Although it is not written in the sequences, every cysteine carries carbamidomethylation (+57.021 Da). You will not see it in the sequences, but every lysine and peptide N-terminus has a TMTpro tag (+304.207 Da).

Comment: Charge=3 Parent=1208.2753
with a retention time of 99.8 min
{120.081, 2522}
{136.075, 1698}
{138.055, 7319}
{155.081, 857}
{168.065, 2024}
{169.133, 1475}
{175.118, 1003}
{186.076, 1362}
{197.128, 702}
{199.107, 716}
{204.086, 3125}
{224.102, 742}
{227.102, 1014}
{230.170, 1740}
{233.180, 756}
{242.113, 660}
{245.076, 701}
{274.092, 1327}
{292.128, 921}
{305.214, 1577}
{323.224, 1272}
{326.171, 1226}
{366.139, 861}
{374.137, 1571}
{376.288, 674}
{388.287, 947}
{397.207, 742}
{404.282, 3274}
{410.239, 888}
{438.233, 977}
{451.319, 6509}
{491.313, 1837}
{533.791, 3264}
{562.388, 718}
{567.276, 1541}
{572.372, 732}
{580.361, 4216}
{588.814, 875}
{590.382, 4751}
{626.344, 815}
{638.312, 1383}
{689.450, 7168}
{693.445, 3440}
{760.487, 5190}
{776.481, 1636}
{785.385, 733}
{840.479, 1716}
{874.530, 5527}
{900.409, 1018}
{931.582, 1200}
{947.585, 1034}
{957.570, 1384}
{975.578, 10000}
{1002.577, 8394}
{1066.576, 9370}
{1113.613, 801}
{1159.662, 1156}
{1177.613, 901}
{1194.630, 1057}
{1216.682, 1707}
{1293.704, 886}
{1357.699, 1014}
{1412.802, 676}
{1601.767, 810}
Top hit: VSVVANTPSGPVEAFDFDEYQPEM[Oxidation]LEK
Confidence: 99%
Elemental formula: C150[13C]14H250N32[15N]4O53S; Mass error: -0.1 ppm; Matched intensity: 79%; Bonds covered: 18 of 26; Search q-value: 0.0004; Source protein: Collagen alpha-3(VI) chain (COL6A3, P12111); Position in protein: 1887-1913; Species: Homo sapiens; Observed mass: 3621.804 Da
Peak identities: 120.081 [F immonium]; 136.075 [Y immonium]; 155.081 [internal-GP]; 169.133 [internal-PV-28]; 197.128 [internal-PV]; 199.107 [internal-TP]; 224.102 [internal-PSG-18]; 227.102 [internal-PE]; 242.113 [internal-PSG]; 245.076 [internal-DE]; 292.128 [internal-YQ]; 305.214 [cleaved tag]; 326.171 [internal-PVE]; 374.137 [internal-PEM[Oxidation]]; 376.288 [a(1)]; 397.207 [internal-PVEA]; 404.282 [b(1)]; 438.233 [internal-PSGPV]; 451.319 [y(1)]; 491.313 [b(2)]; 533.791 [y(6)^2]; 562.388 [a(3)]; 567.276 [internal-PSGPVE]; 572.372 [b(3)-18]; 580.361 [y(2)]; 588.814 [y(7)-18^2]; 590.382 [b(3)]; 689.450 [b(4)]; 693.445 [y(3)]; 760.487 [b(5)]; 776.481 [y(4)-64]; 840.479 [y(4)]; 874.530 [b(6)]; 947.585 [a(7)]; 957.570 [b(7)-18]; 975.578 [b(7)]; 1002.577 [y(6)-64]; 1066.576 [y(6)]; 1159.662 [b(9)]; 1177.613 [y(7)-17]; 1194.630 [y(7)]; 1216.682 [b(10)]; 1293.704 [y(8)-64]; 1357.699 [y(8)]; 1412.802 [b(12)]; 1601.767 [y(10)]

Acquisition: This sample is of Homo sapiens origin. Cleavage enzyme: trypsin. For these measurements the instrument was Orbitrap Exploris 480 and fragmentation was done by HCD.